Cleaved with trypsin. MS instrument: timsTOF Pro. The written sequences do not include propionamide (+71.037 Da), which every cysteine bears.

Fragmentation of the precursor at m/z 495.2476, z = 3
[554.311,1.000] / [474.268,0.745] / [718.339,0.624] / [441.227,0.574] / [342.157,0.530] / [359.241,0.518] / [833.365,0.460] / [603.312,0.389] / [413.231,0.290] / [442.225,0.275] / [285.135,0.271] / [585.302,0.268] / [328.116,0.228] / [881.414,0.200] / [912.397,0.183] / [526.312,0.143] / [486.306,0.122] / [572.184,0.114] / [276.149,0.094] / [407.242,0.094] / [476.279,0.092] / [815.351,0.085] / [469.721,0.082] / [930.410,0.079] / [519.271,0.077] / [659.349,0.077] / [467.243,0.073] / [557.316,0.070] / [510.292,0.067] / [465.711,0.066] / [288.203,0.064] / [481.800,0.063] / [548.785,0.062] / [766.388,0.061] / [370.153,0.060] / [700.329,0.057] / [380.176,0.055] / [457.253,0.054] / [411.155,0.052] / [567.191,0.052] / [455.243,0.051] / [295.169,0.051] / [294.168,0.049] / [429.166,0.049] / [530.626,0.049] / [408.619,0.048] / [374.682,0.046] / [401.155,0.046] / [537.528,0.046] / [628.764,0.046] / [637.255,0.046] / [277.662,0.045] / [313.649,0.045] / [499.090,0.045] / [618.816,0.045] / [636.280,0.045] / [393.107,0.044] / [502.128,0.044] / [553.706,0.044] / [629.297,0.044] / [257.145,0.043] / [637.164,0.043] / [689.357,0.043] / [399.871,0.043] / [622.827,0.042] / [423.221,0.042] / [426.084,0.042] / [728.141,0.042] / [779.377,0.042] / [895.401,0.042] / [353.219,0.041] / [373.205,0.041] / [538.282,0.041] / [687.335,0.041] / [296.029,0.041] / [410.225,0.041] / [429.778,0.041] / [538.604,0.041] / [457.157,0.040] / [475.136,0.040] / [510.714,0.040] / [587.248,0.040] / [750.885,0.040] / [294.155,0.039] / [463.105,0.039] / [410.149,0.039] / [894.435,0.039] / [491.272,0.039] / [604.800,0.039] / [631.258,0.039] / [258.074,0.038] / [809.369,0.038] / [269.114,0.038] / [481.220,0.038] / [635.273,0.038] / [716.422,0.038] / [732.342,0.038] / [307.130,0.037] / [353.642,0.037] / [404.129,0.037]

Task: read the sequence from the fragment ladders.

The 3+ precursor ion, m/z 495.2476, has neutral mass 1482.721 Da.

y series read C-terminus first; origin at water plus a proton (19.018):
y2 288.203: +269.185 = perhaps L/I + R (order unknown)
y3 359.241: +71.038 = A
y4 474.268: +115.027 = D
y5 603.312: +129.044 = E
y6 718.339: +115.027 = D
y7 833.365: +115.026 = D
y8 930.410: +97.045 = P
What remains between the final y ion and the whole peptide (MH+)? 553.32 = a gap that this step does not resolve

b series (read from the N-terminus; start 1.007, a proton):
b2 285.135: +284.128 = perhaps F + H (order unknown)
b3 342.157: +57.022 = G
b4 441.227: +99.070 = V
b5 554.311: +113.084 = L/I
b7 766.388: +212.077 = perhaps D + P (order unknown)
b8 881.414: +115.026 = D

These singly charged ions give only part of the sequence: <284.128>GVLPDDEDA<269.185>. L = Leu or Ile.

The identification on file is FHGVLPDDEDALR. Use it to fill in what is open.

- FH: calculated 284.127, observed 284.128
- LR: calculated 269.185, observed 269.185
The peptide's calculated mass is 1482.710 Da.

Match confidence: almost certain, 99%
Identified fragments: {"277.662": "b5++", "285.135": "b2", "288.203": "y2", "294.155": "int(HGV)", "328.116": "int(PDD)", "342.157": "b3", "359.241": "y3", "407.242": "int(HGVL)", "413.231": "a4", "423.221": "b4-H2O", "441.227": "b4", "457.157": "int(PDDE)", "465.711": "y8++", "474.268": "y4", "526.312": "a5", "554.311": "b5", "572.184": "int(PDDED)", "585.302": "y5-H2O", "603.312": "y5", "700.329": "y6-H2O", "718.339": "y6", "766.388": "b7", "815.351": "y7-H2O", "833.365": "y7", "881.414": "b8", "912.397": "y8-H2O", "930.410": "y8"}